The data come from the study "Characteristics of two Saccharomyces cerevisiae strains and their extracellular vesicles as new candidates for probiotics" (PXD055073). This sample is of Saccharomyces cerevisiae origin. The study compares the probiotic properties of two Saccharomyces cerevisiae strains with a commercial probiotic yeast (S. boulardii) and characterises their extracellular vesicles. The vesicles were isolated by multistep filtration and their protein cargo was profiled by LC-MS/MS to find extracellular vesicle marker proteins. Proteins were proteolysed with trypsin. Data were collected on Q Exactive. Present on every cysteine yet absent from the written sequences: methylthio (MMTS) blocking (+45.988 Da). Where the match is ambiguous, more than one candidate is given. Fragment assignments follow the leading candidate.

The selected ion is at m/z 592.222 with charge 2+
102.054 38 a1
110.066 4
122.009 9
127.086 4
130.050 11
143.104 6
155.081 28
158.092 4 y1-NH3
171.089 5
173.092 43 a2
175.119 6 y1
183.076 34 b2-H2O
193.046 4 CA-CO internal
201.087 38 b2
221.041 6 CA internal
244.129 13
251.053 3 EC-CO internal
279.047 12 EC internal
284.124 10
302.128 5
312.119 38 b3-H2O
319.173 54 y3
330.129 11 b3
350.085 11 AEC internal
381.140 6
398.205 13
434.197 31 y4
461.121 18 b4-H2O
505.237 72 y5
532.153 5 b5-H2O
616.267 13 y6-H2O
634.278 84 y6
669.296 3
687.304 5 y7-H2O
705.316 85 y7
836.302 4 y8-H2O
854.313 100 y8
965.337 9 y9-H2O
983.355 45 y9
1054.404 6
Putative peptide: EAECAEADSGR (confidence 99%)
Explained intensity: 86%
Bond coverage: 8 of 10
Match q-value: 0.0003
Observed mass: 1182.429 Da